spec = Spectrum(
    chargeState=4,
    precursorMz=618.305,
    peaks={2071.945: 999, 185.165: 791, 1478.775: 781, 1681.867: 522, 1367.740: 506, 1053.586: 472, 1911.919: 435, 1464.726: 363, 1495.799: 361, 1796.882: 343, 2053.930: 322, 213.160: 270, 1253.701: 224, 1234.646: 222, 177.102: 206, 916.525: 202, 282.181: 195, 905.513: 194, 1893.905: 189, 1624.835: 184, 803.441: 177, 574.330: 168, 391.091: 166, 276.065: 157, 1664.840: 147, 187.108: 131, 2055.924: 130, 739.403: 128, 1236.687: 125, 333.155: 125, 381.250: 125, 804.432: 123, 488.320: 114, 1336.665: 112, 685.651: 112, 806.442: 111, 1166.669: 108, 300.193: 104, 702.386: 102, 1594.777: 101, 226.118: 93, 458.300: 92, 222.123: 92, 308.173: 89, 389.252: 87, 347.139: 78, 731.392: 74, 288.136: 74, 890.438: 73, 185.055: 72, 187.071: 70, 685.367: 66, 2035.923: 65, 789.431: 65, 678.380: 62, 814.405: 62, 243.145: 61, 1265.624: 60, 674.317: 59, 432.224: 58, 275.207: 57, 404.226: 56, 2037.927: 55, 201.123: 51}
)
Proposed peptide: VISVC(+57.02)DDGEQNSIHLWEVNKK, probability 99%
Calculated monoisotopic mass: 2469.1958 Da
Share of listed intensity explained: 72%
Backbone bonds with an ion: 17 of 20
Species: Nematostella vectensis
Precursor neutral mass: 2469.191 Da
Order not fixed by the main ion series: V1-I2, W16-E17
Peak identities:
2071.945 → y17
185.165 → a2
1478.775 → y12-NH3
1681.867 → y14
1367.740 → y11
1053.586 → y8
1911.919 → y16
1495.799 → y12
1796.882 → y15
2053.930 → y17-H2O
213.160 → b2
1253.701 → y10
916.525 → y7
282.181 → b3-H2O
1893.905 → y16-H2O
1624.835 → y13
803.441 → y6
391.091 → int C(+57.02)DD
276.065 → int C(+57.02)D
1664.840 → y14-NH3
187.108 → int SV
739.403 → y12-H2O(2+)
381.250 → b4-H2O
488.320 → y4
1166.669 → y9
300.193 → b3
389.252 → y3
347.139 → int SVC(+57.02)
890.438 → y15-NH3(2+)
187.071 → int GE
243.145 → int NK
674.317 → b6
275.207 → y2
201.123 → int IS

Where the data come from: Sampled organism(s): Nematostella vectensis. Enzyme used for proteolysis: trypsin. Instrument | Q Exactive. Charge deconvolution was applied to those fragments whose charge was readable.